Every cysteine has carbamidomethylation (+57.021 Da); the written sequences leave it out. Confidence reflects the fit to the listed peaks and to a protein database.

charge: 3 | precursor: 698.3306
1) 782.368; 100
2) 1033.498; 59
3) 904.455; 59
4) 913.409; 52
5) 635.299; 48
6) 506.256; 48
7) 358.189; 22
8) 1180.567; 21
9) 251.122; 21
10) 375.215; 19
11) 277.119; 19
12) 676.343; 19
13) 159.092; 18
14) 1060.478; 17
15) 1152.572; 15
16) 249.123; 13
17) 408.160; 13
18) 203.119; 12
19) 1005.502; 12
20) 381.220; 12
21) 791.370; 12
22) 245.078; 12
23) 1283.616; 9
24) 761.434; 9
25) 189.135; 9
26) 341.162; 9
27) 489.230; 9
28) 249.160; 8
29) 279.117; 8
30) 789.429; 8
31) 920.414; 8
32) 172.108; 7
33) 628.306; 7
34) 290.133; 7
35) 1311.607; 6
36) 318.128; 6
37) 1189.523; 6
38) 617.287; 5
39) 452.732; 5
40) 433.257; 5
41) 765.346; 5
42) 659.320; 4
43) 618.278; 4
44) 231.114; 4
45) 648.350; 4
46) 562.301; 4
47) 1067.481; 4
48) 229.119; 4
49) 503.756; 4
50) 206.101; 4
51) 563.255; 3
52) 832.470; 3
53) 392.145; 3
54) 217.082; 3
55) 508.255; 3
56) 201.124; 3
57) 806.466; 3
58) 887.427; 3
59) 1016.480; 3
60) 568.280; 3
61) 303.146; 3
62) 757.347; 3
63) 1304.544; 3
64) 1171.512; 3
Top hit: LYRENLDEFMFEMWR(me)
ID confidence: 90%
Competing matches: none found
PTMs: methylation on R15
Formula: C96H137N23O26S2
Mass error: +7.3 ppm
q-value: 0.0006
Protein's organism: Kuenenia stuttgartiensis
Order not shown by the fragments: L1-R3
Ions assigned:
* 189.135 = y1
* 375.215 = y2
* 506.256 = y3
* 635.299 = y4
* 782.368 = y5
* 913.409 = y6
* 1060.478 = y7
* 1189.523 = y8
* 1304.544 = y9
* 433.257 = b3
* 562.301 = b4
* 676.343 = b5
* 789.429 = b6
* 904.455 = b7
* 452.732 = b7^2+
* 1033.498 = b8
* 1180.567 = b9
* 1311.607 = b10
* 172.108 = y1-NH3
* 358.189 = y2-NH3
* 489.230 = y3-NH3
* 617.287 = y4-H2O
* 618.278 = y4-NH3
* 765.346 = y5-NH3
* 1171.512 = y8-H2O
* 659.320 = b5-NH3
* 887.427 = b7-NH3
* 1016.480 = b8-NH3
* 249.160 = a2
* 648.350 = a5
* 761.434 = a6
* 1005.502 = a8
* 1152.572 = a9
* 1283.616 = a10
* 201.124 = int(LD-CO)
* 217.082 = int(DE-CO)
* 229.119 = int(LD)
* 245.078 = int(DE)
* 249.123 = int(EF-CO)
* 251.122 = int(FM-CO)
* 277.119 = int(EF)
* 279.117 = int(FM)
* 290.133 = int(MW-CO)
* 318.128 = int(MW)
* 392.145 = int(DEF)
* 408.160 = int(EFM)
* 563.255 = int(YREN)
* 159.092 = imm W

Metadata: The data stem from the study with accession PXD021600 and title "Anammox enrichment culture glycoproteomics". Species in the dataset: Candidatus Kuenenia stuttgartensis and Candidatus Brocadia sapporoensis. Recorded for this sample: material: enrichment culture biomass. The peptides result from digestion with trypsin. The mass spectrometer used was Q Exactive, with HCD as the fragmentation method.